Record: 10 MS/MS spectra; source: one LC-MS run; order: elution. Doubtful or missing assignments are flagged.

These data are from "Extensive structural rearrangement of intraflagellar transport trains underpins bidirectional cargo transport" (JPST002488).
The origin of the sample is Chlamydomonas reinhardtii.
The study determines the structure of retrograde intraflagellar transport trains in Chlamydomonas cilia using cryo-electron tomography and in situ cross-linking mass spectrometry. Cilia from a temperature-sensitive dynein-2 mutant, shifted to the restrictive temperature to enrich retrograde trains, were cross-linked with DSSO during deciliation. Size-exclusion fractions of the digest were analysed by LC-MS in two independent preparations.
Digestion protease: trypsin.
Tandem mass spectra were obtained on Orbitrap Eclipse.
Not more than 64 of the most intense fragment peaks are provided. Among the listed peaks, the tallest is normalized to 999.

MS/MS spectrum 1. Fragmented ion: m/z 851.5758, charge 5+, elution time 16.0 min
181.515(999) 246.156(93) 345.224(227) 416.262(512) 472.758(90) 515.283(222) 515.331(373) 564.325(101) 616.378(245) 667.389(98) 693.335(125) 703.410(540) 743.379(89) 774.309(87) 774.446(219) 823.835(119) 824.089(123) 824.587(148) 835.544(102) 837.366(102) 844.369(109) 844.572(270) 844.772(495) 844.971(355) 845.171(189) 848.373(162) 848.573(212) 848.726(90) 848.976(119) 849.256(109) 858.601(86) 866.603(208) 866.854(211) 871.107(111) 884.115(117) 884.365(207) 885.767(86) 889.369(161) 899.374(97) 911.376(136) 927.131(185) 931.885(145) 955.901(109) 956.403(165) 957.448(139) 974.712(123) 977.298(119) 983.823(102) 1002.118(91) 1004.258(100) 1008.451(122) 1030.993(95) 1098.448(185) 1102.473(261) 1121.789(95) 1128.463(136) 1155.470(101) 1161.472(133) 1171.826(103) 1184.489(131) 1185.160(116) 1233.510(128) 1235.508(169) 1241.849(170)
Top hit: KVTADPMDEDMPSPPARHEPM[+15.9949]DHDMSDNESTASTVAVAR
Reliability: tentative
Close rivals: KVTADPMDEDMPSPPARHEPMDHDM[+15.9949]SDNESTASTVAVAR, tentative; KVTADPMDEDM[+15.9949]PSPPARHEPMDHDMSDNESTASTVAVAR, doubtful
Localization is not certain.
Fragment assignments (first sequence): 246.156 is y2, 345.224 is y3, 416.262 is y4, 472.758 is y10-H2O^2+, 515.283 is b5, 515.331 is y5, 616.378 is y6, 703.410 is y7, 743.379 is b7, 774.446 is y8, 1102.473 is b10, 1184.489 is b32^3+, 1233.510 is b11

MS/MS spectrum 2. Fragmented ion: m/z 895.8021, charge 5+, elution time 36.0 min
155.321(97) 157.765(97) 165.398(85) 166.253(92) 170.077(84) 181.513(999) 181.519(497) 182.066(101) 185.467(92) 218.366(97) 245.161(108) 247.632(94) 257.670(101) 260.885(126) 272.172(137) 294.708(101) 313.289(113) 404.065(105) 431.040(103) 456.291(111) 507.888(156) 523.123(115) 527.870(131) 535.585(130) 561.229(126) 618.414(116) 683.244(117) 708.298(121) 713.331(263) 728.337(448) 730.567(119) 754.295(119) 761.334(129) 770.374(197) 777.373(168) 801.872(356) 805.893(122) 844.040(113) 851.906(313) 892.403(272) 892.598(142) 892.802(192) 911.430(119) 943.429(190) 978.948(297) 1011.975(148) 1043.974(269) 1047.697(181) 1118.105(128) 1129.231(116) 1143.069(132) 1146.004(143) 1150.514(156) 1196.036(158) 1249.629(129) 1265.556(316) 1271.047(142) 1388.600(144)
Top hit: SHTGLHYVPSFNDFVSSANDDVEAM[+15.9949]EALAQQQHDM[+15.9949]DLAPR
Reliability: tentative
Fragment assignments: 272.172 is y2, 456.291 is y4, 561.229 is internal-PSFND, 708.298 is internal-PSFNDF, 713.331 is y12^2+, 728.337 is b13^2+, 801.872 is b14^2+, 892.403 is precursor-NH3^5+, 892.598 is precursor-NH3^5+ isotope, 892.802 is precursor-NH3^5+ 2nd isotope, 911.430 is y16-CH4SO^2+, 943.429 is y16^2+, 978.948 is y17^2+, 1146.004 is b21^2+, 1150.514 is y20^2+

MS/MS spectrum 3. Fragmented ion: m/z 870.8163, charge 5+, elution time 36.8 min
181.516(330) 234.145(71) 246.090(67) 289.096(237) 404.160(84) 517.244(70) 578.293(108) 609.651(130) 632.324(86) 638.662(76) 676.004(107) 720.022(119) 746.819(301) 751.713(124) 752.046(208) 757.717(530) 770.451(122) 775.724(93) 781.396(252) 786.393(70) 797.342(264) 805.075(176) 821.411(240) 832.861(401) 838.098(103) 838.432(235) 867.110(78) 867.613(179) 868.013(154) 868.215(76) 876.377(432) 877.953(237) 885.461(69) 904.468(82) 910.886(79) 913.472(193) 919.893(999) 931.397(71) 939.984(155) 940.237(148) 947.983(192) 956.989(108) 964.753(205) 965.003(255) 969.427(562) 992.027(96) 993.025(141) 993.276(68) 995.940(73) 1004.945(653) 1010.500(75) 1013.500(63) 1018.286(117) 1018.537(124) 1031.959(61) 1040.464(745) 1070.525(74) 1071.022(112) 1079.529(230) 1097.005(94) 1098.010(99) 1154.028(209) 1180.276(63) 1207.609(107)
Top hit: QC[+57.0215]PANTYLPLRGQAAIASMNLAAVSSATPC[+57.0215]RPC[+57.0215]EDGTWSK
Reliability: fairly confident
Mods: carbamidomethylation on C2, carbamidomethylation on C30 and carbamidomethylation on C33
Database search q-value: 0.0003
Fragment assignments: 234.145 is y2, 246.090 is internal-MN, 289.096 is b2, 404.160 is internal-ASMN, 578.293 is y5, 746.819 is y12^2+, 797.342 is y13^2+, 821.411 is b15^2+, 832.861 is y14^2+, 876.377 is y15^2+, 877.953 is b16^2+, 904.468 is b17-H2O^2+, 910.886 is y16-H2O^2+, 913.472 is b17^2+, 919.893 is y16^2+, 931.397 is b8-NH3, 947.983 is b18-H2O^2+, 956.989 is b18^2+, 969.427 is y17^2+, 995.940 is y18-H2O^2+, 1004.945 is y18^2+, 1013.500 is b19-H2O^2+, 1031.959 is y19-NH3^2+, 1040.464 is y19^2+, 1070.525 is b20-H2O^2+, 1071.022 is b20-NH3^2+, 1079.529 is b20^2+, 1097.005 is y20^2+, 1154.028 is y21^2+

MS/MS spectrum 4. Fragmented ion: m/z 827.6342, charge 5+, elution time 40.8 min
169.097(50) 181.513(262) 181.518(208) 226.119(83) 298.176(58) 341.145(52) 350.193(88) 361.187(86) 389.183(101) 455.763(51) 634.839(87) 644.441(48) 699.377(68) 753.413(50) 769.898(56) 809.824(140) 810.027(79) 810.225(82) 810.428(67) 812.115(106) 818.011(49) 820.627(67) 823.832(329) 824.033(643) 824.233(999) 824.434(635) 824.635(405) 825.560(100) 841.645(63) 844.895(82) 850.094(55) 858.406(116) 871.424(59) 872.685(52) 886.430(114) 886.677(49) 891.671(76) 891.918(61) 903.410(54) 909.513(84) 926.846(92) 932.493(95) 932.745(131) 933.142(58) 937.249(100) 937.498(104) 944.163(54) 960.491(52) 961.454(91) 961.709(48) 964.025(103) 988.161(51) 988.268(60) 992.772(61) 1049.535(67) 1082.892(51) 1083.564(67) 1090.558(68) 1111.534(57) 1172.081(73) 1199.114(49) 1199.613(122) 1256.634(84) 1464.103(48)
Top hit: unidentified

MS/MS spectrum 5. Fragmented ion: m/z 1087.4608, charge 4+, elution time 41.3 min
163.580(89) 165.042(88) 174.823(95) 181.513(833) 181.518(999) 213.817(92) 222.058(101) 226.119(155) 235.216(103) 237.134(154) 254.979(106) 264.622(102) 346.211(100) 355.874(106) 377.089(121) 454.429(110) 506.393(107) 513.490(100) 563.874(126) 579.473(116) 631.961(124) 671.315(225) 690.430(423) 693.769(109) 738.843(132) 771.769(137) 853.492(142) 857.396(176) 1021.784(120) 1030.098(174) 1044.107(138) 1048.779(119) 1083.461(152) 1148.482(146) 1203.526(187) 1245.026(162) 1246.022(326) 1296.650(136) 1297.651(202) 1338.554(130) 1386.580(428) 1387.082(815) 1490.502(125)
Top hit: HVETGFWMSGAGPAM[+15.9949]PADPNDDMDDDQEM[+15.9949]QWYPIVHPK
Reliability: doubtful
Close rivals: HVETGFWM[+15.9949]SGAGPAMPADPNDDMDDDQEM[+15.9949]QWYPIVHPK, doubtful; HVETGFWMSGAGPAM[+15.9949]PADPNDDM[+15.9949]DDDQEMQWYPIVHPK, doubtful; HVETGFWM[+15.9949]SGAGPAMPADPNDDM[+15.9949]DDDQEMQWYPIVHPK, doubtful
Localization is not certain.
Fragment assignments (first sequence): 226.119 is internal-AGP, 237.134 is b2, 671.315 is b6, 690.430 is y6, 853.492 is y7, 857.396 is b7, 1048.779 is y27^3+, 1203.526 is b11, 1245.026 is y20^2+, 1297.651 is y10-NH3, 1386.580 is y23^2+, 1387.082 is y23^2+ isotope

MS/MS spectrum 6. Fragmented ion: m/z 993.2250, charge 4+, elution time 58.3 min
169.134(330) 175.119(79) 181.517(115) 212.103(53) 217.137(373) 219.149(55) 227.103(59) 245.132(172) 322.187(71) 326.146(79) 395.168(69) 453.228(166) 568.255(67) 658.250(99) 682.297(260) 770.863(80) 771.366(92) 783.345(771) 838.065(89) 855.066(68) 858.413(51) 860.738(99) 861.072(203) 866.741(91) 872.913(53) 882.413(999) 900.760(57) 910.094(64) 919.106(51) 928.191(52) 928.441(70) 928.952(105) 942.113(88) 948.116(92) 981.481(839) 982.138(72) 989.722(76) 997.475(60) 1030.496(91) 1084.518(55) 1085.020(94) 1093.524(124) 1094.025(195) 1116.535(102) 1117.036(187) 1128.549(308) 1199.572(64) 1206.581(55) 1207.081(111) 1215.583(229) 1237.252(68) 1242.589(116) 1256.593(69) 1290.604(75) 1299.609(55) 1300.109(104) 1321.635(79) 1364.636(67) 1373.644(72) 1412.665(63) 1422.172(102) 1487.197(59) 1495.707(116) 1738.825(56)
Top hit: LMPEGENMPLKFSQTFHLMPTPNNSFVVTNDMFR
Reliability: fairly confident
Mods: none
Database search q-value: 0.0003
Fragment assignments: 175.119 is y1, 212.103 is internal-PN, 217.137 is a2, 227.103 is internal-PE, 245.132 is b2, 322.187 is y2, 326.146 is internal-PNN, 453.228 is y3, 568.255 is y4, 658.250 is internal-PEGENM, 682.297 is y5, 770.863 is y13^2+, 771.366 is y13^2+ isotope, 783.345 is y6, 882.413 is y7, 919.106 is b24^3+, 948.116 is b25^3+, 981.481 is y8, 1116.535 is b19^2+, 1117.036 is b19^2+ isotope, 1128.549 is y9, 1206.581 is b21-H2O^2+, 1207.081 is b21-NH3^2+, 1215.583 is y10, 1242.589 is y32^3+, 1412.665 is b25-H2O^2+, 1738.825 is y15

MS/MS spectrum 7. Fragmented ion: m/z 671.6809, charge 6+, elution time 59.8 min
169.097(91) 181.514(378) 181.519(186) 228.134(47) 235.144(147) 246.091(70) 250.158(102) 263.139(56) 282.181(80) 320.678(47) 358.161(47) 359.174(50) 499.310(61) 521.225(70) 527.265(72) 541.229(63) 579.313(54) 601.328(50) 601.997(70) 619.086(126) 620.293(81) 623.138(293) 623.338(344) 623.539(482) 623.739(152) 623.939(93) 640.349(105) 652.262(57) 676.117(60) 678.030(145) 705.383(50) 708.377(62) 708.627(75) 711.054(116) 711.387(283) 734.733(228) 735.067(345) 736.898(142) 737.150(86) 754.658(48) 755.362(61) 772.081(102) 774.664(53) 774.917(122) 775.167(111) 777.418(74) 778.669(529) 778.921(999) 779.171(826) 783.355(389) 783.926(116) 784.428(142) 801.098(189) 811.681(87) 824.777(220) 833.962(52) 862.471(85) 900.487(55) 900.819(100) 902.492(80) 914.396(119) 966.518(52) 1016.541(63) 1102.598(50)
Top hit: YVYDELMPAIMNLAAQAVTQHVHGSGALLQQTGSVRR
Reliability: fairly confident
Mods: none
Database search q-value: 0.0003
Fragment assignments: 235.144 is a2, 250.158 is y4-H2O^2+, 263.139 is b2, 282.181 is internal-PAI, 358.161 is internal-DEL, 359.174 is internal-IMN, 499.310 is y4-H2O, 521.225 is internal-YDEL, 527.265 is internal-PAIMN, 541.229 is b4, 640.349 is internal-PAIMNL, 652.262 is b5-H2O, 678.030 is y19^3+, 711.054 is y20^3+, 711.387 is y20^3+ isotope, 734.733 is y21^3+, 735.067 is y21^3+ isotope, 755.362 is a6, 774.917 is y15-H2O^2+, 777.418 is y22^3+, 783.355 is b6, 783.926 is y15^2+, 784.428 is y15^2+ isotope, 801.098 is y23^3+, 824.777 is y24^3+, 862.471 is y25^3+, 900.487 is y26^3+, 900.819 is y26^3+ isotope, 914.396 is b7, 1016.541 is y19^2+

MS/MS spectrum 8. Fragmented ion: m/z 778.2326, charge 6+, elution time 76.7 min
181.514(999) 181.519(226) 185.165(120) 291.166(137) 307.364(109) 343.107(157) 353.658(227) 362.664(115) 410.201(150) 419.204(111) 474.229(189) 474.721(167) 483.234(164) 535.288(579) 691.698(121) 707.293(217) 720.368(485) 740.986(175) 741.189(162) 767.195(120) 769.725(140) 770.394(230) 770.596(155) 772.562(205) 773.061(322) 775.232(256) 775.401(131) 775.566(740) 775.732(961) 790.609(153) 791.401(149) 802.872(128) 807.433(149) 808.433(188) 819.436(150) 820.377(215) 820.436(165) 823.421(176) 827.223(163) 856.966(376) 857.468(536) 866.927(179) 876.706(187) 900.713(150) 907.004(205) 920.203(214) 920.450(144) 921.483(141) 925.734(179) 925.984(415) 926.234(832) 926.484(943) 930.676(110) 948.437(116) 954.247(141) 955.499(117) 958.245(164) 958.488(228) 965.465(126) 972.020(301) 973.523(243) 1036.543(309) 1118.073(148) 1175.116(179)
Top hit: QC[+57.0215]ALHNLQPTEYFLMKTIQLYEMVVVRHGLMTVGQPFSGK
Reliability: fairly confident
Mods: carbamidomethylation on C2
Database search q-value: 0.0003
Fragment assignments: 291.166 is y3, 343.107 is b3-NH3, 353.658 is b6-H2O^2+, 362.664 is b6^2+, 410.201 is b7-H2O^2+, 419.204 is b7^2+, 474.229 is b8-H2O^2+, 474.721 is b8-NH3^2+, 483.234 is b8^2+, 535.288 is y5, 707.293 is b6-NH3, 720.368 is y7, 773.061 is b19^3+, 775.232 is precursor-H2O^6+, 775.401 is precursor-NH3^6+, 807.433 is y15^2+, 819.436 is y8, 820.377 is b7-NH3, 856.966 is y16^2+, 857.468 is y16^2+ isotope, 948.437 is b8-NH3, 965.465 is b8, 972.020 is y18^2+, 1036.543 is y19^2+, 1118.073 is y20^2+

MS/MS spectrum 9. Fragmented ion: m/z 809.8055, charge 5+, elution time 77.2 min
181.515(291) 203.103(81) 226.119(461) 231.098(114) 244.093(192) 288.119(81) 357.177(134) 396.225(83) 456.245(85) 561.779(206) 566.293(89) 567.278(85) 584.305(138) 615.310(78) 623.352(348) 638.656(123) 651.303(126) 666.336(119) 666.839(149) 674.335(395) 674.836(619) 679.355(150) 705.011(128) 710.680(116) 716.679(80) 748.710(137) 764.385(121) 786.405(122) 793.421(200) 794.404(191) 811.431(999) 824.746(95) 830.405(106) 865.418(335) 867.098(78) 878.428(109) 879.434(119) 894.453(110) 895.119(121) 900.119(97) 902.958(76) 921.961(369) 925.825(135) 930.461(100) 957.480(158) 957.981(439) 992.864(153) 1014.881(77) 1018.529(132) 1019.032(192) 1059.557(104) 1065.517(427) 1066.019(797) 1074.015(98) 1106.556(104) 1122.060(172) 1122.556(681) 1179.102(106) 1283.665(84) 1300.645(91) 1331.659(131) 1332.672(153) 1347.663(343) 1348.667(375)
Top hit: TEGAAGGAGTRREDVVMAIATDLLDQVPQPFNLEEVM[+15.9949]K
Reliability: fairly confident
Mods: oxidation on M37
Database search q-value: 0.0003
Fragment assignments: 203.103 is a2, 231.098 is b2, 288.119 is b3, 357.177 is internal-LDQ, 456.245 is internal-LDQV, 561.779 is y9^2+, 638.656 is b20^3+, 651.303 is y5, 674.335 is y11^2+, 674.836 is y11^2+ isotope, 710.680 is b22^3+, 764.385 is y6, 865.418 is b18^2+, 867.098 is b26^3+, 878.428 is y7, 879.434 is y7 isotope, 900.119 is b27^3+, 921.961 is b19^2+, 957.480 is b20^2+, 1065.517 is b22^2+, 1066.019 is b22^2+ isotope, 1122.060 is b23^2+, 1122.556 is y9, 1283.665 is y11-CH4SO, 1300.645 is y23-NH3^2+, 1347.663 is y11, 1348.667 is y11 isotope

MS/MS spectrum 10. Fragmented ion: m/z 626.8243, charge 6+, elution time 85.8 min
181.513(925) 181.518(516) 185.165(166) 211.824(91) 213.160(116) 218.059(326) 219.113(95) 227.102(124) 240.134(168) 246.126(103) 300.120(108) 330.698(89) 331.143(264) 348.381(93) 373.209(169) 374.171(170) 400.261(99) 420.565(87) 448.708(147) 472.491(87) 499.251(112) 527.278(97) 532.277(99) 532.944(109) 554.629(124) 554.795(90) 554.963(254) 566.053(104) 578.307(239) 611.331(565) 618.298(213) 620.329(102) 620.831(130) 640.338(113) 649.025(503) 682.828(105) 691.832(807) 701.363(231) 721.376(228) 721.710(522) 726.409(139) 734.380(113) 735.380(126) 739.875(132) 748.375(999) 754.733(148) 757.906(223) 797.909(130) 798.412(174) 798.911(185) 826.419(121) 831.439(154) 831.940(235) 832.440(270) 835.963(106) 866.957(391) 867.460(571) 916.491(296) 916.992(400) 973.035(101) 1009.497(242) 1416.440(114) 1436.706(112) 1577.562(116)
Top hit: DTTTPKHDIPEFLVGC[+57.0215]LVAFLYHLTM[+15.9949]KPAAPEK
Reliability: fairly confident
Mods: carbamidomethylation on C16 and oxidation on M26
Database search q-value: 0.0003
Fragment assignments: 185.165 is internal-LV-CO, 213.160 is internal-LV, 218.059 is internal-GC[+57.0215], 219.113 is internal-AF, 227.102 is internal-PE, 240.134 is internal-PAA, 300.120 is b3-H2O, 331.143 is internal-GC[+57.0215]L, 373.209 is y3, 374.171 is internal-PEF, 448.708 is b8^2+, 499.251 is b13^3+, 532.277 is b14^3+, 554.629 is y14^3+, 578.307 is y15^3+, 611.331 is y16^3+, 618.298 is b11^2+, 649.025 is y17^3+, 682.828 is b12-H2O^2+, 691.832 is b12^2+, 701.363 is y12^2+, 721.376 is y19^3+, 721.710 is y19^3+ isotope, 748.375 is b13^2+, 757.906 is y13^2+, 797.909 is b14^2+, 798.412 is b14^2+ isotope, 798.911 is b14^2+ 2nd isotope, 826.419 is b15^2+, 831.439 is y14^2+, 831.940 is y14^2+ isotope, 832.440 is y14^2+ 2nd isotope, 866.957 is y15^2+, 867.460 is y15^2+ isotope, 916.491 is y16^2+, 916.992 is y16^2+ isotope, 973.035 is y17^2+, 1009.497 is b9